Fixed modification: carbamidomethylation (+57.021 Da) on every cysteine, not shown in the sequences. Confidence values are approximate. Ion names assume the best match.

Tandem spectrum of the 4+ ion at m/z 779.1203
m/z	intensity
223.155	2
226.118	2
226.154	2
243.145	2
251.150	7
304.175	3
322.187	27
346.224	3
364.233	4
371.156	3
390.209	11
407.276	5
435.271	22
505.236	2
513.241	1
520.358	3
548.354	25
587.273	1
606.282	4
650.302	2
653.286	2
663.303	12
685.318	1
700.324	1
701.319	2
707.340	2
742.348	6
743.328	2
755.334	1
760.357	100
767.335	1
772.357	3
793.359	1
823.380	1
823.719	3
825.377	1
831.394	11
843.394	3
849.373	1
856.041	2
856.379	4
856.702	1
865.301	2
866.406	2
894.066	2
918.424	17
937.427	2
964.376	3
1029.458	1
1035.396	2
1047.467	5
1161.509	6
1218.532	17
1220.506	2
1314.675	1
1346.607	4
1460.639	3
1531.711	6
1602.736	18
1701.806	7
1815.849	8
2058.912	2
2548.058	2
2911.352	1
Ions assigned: 223.16 int HL-28 | 226.12 int APG | 226.15 int PK | 243.15 int NK | 251.15 int HL | 304.18 b3-18 | 322.19 b3 | 364.23 int HLI | 371.16 int PGTD | 390.21 y3 | 407.28 a4 | 435.27 b4 | 505.24 y4 | 520.36 a5 | 548.35 b5 | 606.28 y5 | 663.30 y6 | 742.35 y7-18 | 743.33 y7-17 | 760.36 y7 | 793.36 y16-17^2+ | 831.39 y8 | 856.04 y24^3+ | 856.38 y24^3+ isotope | 918.42 y9 | 1029.46 y10-18 | 1047.47 y10 | 1161.51 y11 | 1218.53 y12 | 1314.68 b12-98 | 1531.71 y15 | 1602.74 y16 | 1701.81 y17 | 1815.85 y18
Candidate sequences:
1. LAHLIPKDS[Phospho]NENVAANKGNESAPGTDTNR (0.90)
Modifications: phosphorylation on S9
Formula: C125H206N41O50P
Calculated monoisotopic mass: 3112.4575 Da
Precursor mass error: -1.7 ppm
Intensity explained: 86%
Bond coverage: 17 of 28
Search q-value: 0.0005
Species: Sordaria macrospora
Neutral mass: 3112.452 Da

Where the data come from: The sample analysed here came from Sordaria macrospora. Sample conditions: strain: R19027 (wild type); genotype: wild type; genome: PRJNA391581; material: mycelium; time: 7 days; medium: BMM liquid medium; method: trypsin digestion, pH 8. The proteins underwent trypsin digestion.